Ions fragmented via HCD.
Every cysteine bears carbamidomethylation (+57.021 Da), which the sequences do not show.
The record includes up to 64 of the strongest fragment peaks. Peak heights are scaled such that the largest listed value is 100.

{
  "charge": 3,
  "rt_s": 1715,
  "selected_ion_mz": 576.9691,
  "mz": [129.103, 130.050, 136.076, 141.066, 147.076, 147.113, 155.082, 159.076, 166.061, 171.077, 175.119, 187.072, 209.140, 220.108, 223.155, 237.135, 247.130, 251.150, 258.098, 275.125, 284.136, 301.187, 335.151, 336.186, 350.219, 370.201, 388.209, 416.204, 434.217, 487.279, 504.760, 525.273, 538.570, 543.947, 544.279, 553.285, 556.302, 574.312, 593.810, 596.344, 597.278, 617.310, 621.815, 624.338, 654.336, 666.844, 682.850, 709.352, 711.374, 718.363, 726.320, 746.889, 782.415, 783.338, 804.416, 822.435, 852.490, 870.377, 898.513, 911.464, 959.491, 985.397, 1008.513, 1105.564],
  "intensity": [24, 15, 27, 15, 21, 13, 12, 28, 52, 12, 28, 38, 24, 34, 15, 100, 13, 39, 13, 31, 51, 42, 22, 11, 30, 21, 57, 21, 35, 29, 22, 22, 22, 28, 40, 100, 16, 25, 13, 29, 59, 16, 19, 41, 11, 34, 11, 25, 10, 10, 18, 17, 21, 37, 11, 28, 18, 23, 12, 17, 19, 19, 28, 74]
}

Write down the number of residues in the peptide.
Length: 15 residues.

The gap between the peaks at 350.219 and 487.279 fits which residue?
A residue mass of 137.059, that of histidine (H), matches the observed gap of 137.060.

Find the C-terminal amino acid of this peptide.
It is glutamine (Q).

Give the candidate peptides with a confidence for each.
{"VHIHHPPEASVQIHQ": 0.99}

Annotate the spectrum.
[(130.050, "y1-NH3+"), (141.066, "int AS-H2O"), (147.076, "y1+"), (159.076, "int AS"), (209.140, "a2+"), (223.155, "int HI-CO"), (237.135, "b2+"), (247.130, "int HH-CO"), (251.150, "int HI"), (275.125, "int HH"), (284.136, "y2+"), (350.219, "b3+"), (388.209, "int HIH"), (487.279, "b4+"), (504.760, "y9++"), (543.947, "y14+++"), (544.279, "b10-H2O++"), (553.285, "b10++"), (593.810, "b11-H2O++"), (596.344, "a5+"), (621.815, "y11++"), (624.338, "b5+"), (666.844, "b12++"), (711.374, "y6+"), (746.889, "y13++"), (782.415, "y7+"), (911.464, "y8+"), (1008.513, "y9+"), (1105.564, "b10+")]